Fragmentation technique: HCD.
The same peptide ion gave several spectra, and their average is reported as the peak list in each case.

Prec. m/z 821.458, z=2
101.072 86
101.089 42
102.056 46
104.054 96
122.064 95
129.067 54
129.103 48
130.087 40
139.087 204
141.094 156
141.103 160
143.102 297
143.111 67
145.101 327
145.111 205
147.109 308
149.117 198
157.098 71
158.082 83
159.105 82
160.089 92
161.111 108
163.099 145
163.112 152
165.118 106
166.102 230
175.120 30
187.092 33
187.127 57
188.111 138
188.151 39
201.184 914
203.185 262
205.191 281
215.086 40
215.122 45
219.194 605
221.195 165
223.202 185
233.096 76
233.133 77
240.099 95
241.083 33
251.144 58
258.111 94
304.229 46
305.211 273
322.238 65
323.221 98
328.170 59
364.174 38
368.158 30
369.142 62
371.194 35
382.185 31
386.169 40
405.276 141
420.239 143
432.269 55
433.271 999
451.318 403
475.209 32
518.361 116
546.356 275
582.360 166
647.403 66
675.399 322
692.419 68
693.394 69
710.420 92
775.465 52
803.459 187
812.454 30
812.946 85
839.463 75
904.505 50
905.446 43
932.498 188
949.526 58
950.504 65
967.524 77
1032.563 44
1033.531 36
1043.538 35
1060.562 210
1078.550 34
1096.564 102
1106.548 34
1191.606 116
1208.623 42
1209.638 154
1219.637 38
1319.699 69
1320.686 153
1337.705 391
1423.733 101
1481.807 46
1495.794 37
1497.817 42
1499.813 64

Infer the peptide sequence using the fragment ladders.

The neutral mass is 1640.901 Da for the 2+ precursor at m/z 821.458.

y ions read from the C-terminal end; the starting point is water plus a proton (19.018):
y1 451.318: +432.300 = K(+304.21)
y2 582.360: +131.042 = M
y3 710.420: +128.060 = Q
y4 839.463: +129.043 = E
y5 967.524: +128.061 = Q
y6 1096.564: +129.040 = E
y7 1209.638: +113.074 = L/I
Remaining mass between the last y ion and MH+: 432.27 = Q with the terminal +304.21

b ions: N-terminus first, starting mass one proton (1.007):
b1 433.271: +432.264 = Q with the terminal +304.21
b2 546.356: +113.085 = L/I
b3 675.399: +129.043 = E
b4 803.459: +128.060 = Q
b5 932.498: +129.039 = E
b6 1060.562: +128.064 = Q
b7 1191.606: +131.044 = M
MH+ - H2O - last b ion: 432.29 = K(+304.21)

Result: [iTRAQ8plex]-QLEQEQMK[iTRAQ8plex], 1640.902 Da (calculated). The ladders do not distinguish L from I.

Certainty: 99%
Peak assignments: 101.072: imm Q, 102.056: imm E, 104.054: imm M, 305.211: intact tag, 368.158: QEQ-H2O internal, 371.194: LEQ internal, 386.169: QEQ internal, 405.276: a1, 420.239: y4++, 433.271: b1, 451.318: y1, 518.361: a2, 546.356: b2, 582.360: y2, 647.403: a3, 675.399: b3, 693.394: y3-NH3, 710.420: y3, 775.465: a4, 803.459: b4, 812.454: parent-H2O++, 812.946: parent-NH3++, 839.463: y4, 904.505: a5, 932.498: b5, 950.504: y5-NH3, 967.524: y5, 1032.563: a6, 1043.538: b6-NH3, 1060.562: b6, 1078.550: y6-H2O, 1096.564: y6, 1191.606: b7, 1209.638: y7